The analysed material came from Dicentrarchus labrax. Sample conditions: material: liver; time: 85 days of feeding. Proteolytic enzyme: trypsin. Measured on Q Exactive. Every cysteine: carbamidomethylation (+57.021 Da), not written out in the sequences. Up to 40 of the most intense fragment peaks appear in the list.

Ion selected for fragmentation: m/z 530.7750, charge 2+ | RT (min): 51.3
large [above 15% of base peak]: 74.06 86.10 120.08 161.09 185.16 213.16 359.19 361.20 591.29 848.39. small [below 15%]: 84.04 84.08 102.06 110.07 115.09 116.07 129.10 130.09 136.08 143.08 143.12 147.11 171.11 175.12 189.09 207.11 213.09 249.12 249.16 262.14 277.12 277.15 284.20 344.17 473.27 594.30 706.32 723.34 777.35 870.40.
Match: LVAADTEWR
Probability correct: 99%
Mods: none
Elemental formula: C47H73N13O15
Calculated monoisotopic mass: 1059.5349 Da
Explained intensity: 69%
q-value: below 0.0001
Source protein: Serine--tRNA ligase, cytoplasmic (sars1, A0A8P4GMJ5)
Protein's organism: Dicentrarchus labrax
Observed mass: 1059.535 Da
Order taken from the database: L1-V2, T6-E7
Fragment assignments:
y1	175.12
y2	361.20
y4	591.29
y5	706.32
y6	777.35
y7	848.39
b2	213.16
b3	284.20
y2-NH3	344.17
a2	185.16
int AA-CO	115.09
int AA	143.08
int VA-CO	143.12
int VA	171.11
Imm-T	74.06
Imm-E-H2O	84.04
Imm-L/I	86.10
Imm-E	102.06